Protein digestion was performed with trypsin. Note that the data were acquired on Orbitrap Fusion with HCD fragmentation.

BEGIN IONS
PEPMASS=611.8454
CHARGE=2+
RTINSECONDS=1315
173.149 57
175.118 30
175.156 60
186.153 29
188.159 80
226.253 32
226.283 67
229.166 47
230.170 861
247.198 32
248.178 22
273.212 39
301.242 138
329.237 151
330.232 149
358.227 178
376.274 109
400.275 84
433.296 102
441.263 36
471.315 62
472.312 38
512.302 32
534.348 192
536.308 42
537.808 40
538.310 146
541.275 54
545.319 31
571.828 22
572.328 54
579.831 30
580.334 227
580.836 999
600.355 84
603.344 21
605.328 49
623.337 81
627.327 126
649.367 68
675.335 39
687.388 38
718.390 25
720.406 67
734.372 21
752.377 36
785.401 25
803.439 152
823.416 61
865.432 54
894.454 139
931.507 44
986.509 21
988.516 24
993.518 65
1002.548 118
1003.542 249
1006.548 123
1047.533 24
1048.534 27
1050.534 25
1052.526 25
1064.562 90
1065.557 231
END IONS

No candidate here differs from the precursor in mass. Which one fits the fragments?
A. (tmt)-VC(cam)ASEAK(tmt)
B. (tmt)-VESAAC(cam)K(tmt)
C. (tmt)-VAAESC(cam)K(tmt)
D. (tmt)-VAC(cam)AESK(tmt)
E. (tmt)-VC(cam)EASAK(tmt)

C
Matched ions (b and y): 3 for A, 6 for B, 11 for C, 5 for D and 4 for E.

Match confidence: 0.99
What each peak is:
  230.17 cleaved tag
  329.24 b1
  894.45 y6
  301.24 a1
  376.27 y1
  600.36 b4
  400.28 b2
  623.34 y3
  471.32 b3
  823.42 y5
  605.33 y3-H2O
  536.31 y2
  687.39 b5
  752.38 y4
  603.34 precursor-NH3²⁺
  734.37 y4-H2O